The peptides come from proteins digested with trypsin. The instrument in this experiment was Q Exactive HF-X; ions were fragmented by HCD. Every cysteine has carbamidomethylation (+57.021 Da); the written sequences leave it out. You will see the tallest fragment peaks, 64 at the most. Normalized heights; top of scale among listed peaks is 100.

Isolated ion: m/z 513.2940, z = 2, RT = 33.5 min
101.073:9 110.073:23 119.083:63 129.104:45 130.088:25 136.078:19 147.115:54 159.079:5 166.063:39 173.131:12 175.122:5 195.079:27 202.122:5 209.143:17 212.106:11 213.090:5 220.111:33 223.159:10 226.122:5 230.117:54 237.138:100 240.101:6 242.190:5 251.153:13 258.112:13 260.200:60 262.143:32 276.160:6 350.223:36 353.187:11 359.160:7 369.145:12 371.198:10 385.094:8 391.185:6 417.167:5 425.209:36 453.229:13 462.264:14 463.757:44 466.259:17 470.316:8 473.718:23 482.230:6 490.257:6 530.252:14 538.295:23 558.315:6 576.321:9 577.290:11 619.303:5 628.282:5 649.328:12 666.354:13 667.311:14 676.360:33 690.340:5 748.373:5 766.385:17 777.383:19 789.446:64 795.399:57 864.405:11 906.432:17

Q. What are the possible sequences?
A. VHIVDSDIK, probability 99%

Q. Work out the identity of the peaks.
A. y1 at 147.115 | y2 at 260.200 | y4 at 462.264 | y5 at 577.290 | y6 at 676.360 | y7 at 789.446 | y8^2 at 463.757 | b2 at 237.138 | b3 at 350.223 | b7 at 766.385 | y1-18 at 129.104 | y1-17 at 130.088 | y2-18 at 242.190 | b7-18 at 748.373 | a2 at 209.143 | int. VDSD at 417.167 | immonium H at 110.073

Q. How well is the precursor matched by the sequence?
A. The theoretical value, m/z 513.2849, yields a relative error of +17.7 ppm.